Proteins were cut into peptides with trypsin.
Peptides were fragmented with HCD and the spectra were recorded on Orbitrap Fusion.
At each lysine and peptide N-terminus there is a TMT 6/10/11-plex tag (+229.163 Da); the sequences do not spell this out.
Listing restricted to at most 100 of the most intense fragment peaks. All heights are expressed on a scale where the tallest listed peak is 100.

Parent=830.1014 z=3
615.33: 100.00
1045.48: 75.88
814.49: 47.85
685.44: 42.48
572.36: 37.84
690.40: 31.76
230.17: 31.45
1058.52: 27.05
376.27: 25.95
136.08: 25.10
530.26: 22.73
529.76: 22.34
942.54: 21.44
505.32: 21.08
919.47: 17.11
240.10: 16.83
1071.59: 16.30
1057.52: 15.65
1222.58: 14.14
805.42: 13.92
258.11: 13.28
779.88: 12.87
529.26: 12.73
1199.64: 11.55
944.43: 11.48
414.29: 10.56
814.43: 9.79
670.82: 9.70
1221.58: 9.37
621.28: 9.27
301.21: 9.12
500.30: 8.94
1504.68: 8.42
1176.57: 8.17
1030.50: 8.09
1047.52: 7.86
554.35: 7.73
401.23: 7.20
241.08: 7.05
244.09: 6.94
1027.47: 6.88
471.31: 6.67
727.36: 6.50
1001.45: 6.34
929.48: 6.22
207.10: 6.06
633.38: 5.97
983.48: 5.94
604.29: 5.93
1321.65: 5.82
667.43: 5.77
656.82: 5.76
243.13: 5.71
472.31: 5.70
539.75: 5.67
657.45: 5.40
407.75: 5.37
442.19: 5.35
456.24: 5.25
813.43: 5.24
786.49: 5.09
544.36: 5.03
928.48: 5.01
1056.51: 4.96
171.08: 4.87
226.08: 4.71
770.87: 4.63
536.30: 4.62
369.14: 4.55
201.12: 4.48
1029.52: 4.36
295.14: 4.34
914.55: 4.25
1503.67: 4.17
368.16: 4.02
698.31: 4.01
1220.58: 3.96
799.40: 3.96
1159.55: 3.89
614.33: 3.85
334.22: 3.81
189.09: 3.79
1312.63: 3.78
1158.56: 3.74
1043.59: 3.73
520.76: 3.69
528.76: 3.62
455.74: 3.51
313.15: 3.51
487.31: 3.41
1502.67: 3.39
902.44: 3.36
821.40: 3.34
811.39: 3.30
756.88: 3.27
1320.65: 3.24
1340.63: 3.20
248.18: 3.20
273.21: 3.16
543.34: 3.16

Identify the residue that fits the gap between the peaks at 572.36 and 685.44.
Delta = 113.08; match: leucine or isoleucine (L/I) (residue mass 113.08).

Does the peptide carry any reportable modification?
No, none to report.

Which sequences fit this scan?
AIGTLEQEQLEQNDGQEK
Probability correct: 99%
Alternative assignments: n/a

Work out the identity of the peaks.
b6 (814.49) | b5 (685.44) | b4 (572.36) | y4 (690.40) | cleaved tag (230.17) | y1 (376.27) | b7 (942.54) | y2 (505.32) | y6 (919.47) | b8 (1071.59) | y5 (805.42) | b9 (1199.64) | b2 (414.29) | b1 (301.21) | y8 (1176.57) | y7-NH3 (1030.50) | y7 (1047.52) | b4-H2O (554.35) | b3 (471.31) | y3 (633.38) | b5-H2O (667.43) | a5 (657.45) | a6 (786.49) | a4 (544.36) | y7-H2O (1029.52) | a7 (914.55) | y8-NH3 (1159.55) | y8-H2O (1158.56) | a8 (1043.59) | y2-H2O (487.31) | a1 (273.21)

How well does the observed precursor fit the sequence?
theoretical_mz=830.1026; error=-1.4 ppm.